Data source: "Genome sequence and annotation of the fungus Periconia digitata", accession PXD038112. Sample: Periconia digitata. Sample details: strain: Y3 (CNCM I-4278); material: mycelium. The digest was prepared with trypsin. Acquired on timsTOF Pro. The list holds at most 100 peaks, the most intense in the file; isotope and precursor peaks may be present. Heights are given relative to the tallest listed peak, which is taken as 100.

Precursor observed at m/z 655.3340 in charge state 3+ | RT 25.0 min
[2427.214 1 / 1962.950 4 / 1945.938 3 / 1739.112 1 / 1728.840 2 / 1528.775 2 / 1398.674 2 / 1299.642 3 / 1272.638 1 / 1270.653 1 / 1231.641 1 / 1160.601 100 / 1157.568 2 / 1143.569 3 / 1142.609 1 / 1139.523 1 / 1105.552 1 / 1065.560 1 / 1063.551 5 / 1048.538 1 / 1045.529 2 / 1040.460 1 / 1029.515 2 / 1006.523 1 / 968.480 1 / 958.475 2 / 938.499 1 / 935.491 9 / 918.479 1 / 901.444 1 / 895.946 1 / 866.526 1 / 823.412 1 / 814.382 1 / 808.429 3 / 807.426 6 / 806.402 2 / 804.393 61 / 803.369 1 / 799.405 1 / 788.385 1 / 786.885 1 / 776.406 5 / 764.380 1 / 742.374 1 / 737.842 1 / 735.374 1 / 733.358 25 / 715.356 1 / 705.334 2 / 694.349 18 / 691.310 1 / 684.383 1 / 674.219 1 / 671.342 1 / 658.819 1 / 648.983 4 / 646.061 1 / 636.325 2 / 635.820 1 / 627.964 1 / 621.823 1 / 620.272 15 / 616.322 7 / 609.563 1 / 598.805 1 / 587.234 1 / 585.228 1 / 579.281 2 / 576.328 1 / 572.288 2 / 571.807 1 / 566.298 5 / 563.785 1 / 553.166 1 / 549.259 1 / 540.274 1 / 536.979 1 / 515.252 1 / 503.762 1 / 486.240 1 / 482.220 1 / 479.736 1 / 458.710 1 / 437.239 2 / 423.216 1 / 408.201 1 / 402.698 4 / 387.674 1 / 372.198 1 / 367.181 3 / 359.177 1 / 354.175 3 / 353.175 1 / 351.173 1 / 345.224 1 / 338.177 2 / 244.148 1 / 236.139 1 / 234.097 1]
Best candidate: VHGGGPDIAPGAQLQEVYR (0.99)
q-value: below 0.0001
Protein match: C-1-tetrahydrofolate synthase, cytoplasmic (PDIGIT_LOCUS15398, A0A9W4UXH0)
Location: 788-806
Species: Periconia digitata
Precursor neutral mass: 1962.980 Da
Stretches of unproven order: V1-G4, P6-D7, Y18-R19
Marked peaks: 338.177 [y2] | 351.173 [b4] | 354.175 [int(PGAQ)] | 367.181 [b8(2+)] | 402.698 [b9(2+)] | 408.201 [b5] | 479.736 [b11(2+)] | 503.762 [y8(2+)] | 515.252 [b12(2+)] | 549.259 [y4-NH3] | 566.298 [y4] | 571.807 [y10-H2O(2+)] | 572.288 [y10-NH3(2+)] | 579.281 [b13(2+)] | 616.322 [y11(2+)] | 620.272 [b7] | 635.820 [b14(2+)] | 694.349 [y5] | 715.356 [b8-H2O] | 733.358 [b8] | 764.380 [b16(2+)] | 804.393 [b9] | 807.426 [y6] | 808.429 [y6 isotope] | 901.444 [b10] | 918.479 [y7-NH3] | 935.491 [y7] | 958.475 [b11] | 1006.523 [y8] | 1029.515 [b12] | 1045.529 [y9-H2O] | 1063.551 [y9] | 1142.609 [y10-H2O] | 1143.569 [y10-NH3] | 1157.568 [b13] | 1160.601 [y10] | 1231.641 [y11] | 1270.653 [b14]